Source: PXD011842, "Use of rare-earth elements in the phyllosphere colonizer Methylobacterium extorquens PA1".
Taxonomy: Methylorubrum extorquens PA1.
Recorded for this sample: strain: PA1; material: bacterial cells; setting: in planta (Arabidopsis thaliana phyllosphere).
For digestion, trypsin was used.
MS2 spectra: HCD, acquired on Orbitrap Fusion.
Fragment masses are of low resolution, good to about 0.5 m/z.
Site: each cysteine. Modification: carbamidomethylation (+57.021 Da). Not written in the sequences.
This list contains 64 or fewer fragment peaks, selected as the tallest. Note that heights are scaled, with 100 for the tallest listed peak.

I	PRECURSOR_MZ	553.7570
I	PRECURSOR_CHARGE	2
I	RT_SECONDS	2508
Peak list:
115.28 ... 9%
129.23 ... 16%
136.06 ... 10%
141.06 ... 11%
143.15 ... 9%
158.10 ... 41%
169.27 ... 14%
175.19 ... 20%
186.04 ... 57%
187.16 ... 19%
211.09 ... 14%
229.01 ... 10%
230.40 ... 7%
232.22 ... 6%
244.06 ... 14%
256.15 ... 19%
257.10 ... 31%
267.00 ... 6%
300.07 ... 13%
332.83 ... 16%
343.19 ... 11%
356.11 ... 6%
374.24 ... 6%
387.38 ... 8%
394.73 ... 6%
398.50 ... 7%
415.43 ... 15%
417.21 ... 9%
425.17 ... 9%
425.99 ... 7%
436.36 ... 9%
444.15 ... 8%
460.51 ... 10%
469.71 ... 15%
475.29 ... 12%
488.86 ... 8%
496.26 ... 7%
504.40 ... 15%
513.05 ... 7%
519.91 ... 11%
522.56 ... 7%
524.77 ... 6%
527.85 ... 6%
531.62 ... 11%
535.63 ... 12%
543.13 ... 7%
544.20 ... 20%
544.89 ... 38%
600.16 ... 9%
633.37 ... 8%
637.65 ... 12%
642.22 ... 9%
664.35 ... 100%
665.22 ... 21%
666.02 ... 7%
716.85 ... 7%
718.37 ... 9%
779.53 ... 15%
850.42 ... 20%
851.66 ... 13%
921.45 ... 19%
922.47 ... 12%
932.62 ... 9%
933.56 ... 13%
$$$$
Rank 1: NAAADPMGFGR
Posterior probability: 0.99
Mods: none
Formula: C46H71N15O15S
Monoisotopic mass: 1105.4975 Da
Backbone bonds with an ion: 6 of 10
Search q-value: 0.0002
Observed mass: 1105.499 Da
Assignments: {"175.19": "y1 +R", "232.22": "y2 +G", "436.36": "y4 +GF", "664.35": "y6 +PM", "332.83": "y6++", "850.42": "y8 +AD", "921.45": "y9 +A", "186.04": "b2 +NA", "257.10": "b3 +A", "425.17": "b5-H2O", "158.10": "a2", "544.89": "prec-H2O++", "665.22": "y6 13C", "922.47": "y9 13C"}